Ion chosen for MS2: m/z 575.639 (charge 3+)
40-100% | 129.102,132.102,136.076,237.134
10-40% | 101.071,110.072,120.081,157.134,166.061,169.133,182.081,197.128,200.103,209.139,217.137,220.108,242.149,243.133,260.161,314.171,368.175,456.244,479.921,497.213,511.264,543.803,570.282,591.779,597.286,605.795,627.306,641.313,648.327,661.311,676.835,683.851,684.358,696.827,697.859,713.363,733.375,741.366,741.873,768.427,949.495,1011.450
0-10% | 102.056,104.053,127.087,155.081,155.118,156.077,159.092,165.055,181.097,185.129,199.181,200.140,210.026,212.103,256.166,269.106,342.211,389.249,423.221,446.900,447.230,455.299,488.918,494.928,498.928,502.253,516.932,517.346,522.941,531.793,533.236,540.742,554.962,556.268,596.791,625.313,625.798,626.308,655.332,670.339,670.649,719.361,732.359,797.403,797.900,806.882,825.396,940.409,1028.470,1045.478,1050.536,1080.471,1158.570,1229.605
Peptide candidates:
  VHMEKEADAKAAIAQL - 0.99
Mods: none
Matched intensity: 38%
Bonds covered: 13 of 15
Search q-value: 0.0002
Protein match: RNA-binding protein 14 (RBM14, Q96PK6)
Residues: 117-132
Precursor neutral mass: 1723.895 Da
Order taken from the database: V1-H2, E6-A7
Fragment matches: immonium Q (101.07) | immonium E (102.06) | immonium M (104.05) | immonium H (110.07) | y1 (132.10) | a2 (209.14) | b2 (237.13) | y2-H2O (242.15) | y2-NH3 (243.13) | internal-AAI (256.17) | y2 (260.16) | y3-NH3 (314.17) | internal-AKAA (342.21) | b3 (368.18) | b4 (497.21) | b10^2 (570.28) | b11-H2O^2 (596.79) | b11-NH3^2 (597.29) | b11^2 (605.80) | b5 (625.31) | b12^2 (641.31) | b13^2 (697.86) | b14^2 (733.38) | b15^2 (797.40) | b15^2+i (797.90) | b7 (825.40) | b8 (940.41) | b9 (1011.45)

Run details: Taxon: Homo sapiens. Conditions of this sample: material: prefrontal cortex, sarkosyl-insoluble filament extract; clinical group: FTLD-TDP type C; extract: sarkosyl-insoluble, chymotrypsin digest; fraction: 4. The proteins were cleaved with chymotrypsin. These are HCD spectra acquired on Q Exactive Plus.